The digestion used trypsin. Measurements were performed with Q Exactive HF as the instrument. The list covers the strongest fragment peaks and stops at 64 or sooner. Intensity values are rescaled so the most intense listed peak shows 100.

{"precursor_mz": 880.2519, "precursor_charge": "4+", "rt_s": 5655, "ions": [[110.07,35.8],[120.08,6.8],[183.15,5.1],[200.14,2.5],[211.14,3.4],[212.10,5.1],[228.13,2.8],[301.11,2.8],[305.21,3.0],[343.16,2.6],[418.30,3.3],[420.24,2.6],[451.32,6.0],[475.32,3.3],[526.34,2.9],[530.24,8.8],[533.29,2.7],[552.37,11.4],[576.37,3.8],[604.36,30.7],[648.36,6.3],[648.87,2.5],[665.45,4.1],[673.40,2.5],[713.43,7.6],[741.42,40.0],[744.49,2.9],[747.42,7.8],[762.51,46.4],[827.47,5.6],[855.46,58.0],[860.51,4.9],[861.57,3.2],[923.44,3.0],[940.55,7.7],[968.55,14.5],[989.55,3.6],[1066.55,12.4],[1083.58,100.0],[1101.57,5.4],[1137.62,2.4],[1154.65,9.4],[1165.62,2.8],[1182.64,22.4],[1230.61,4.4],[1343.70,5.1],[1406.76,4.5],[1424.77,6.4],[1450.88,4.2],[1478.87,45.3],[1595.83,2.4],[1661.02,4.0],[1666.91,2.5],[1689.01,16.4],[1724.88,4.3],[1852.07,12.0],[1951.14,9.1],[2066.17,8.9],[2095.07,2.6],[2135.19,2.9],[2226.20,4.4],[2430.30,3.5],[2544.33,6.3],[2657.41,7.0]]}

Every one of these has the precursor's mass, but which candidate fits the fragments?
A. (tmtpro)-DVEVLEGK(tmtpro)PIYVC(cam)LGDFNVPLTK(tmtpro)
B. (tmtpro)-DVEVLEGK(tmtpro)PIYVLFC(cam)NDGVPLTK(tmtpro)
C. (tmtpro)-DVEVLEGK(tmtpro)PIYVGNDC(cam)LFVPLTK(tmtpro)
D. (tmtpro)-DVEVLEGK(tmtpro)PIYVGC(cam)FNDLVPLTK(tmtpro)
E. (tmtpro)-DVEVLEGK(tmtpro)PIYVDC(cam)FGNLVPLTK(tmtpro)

Choose E, (tmtpro)-DVEVLEGK(tmtpro)PIYVDC(cam)FGNLVPLTK(tmtpro).

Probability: 99%
Fragment matches:
  762.51 y4
  1478.87 b8
  1689.01 b10
  1852.07 b11
  552.37 y2
  1951.14 b12
  2066.17 b13
  747.42 b4
  2657.41 b18
  120.08 imm F
  2544.33 b17
  648.36 b3
  451.32 y1
  860.51 b5
  2226.20 b14
  1450.88 a8
  665.45 y3
  1661.02 a10
  989.55 b6
  2430.30 b16
  861.57 y5
  305.21 tag ion
  744.49 y4-18
  420.24 b1
  1666.91 y12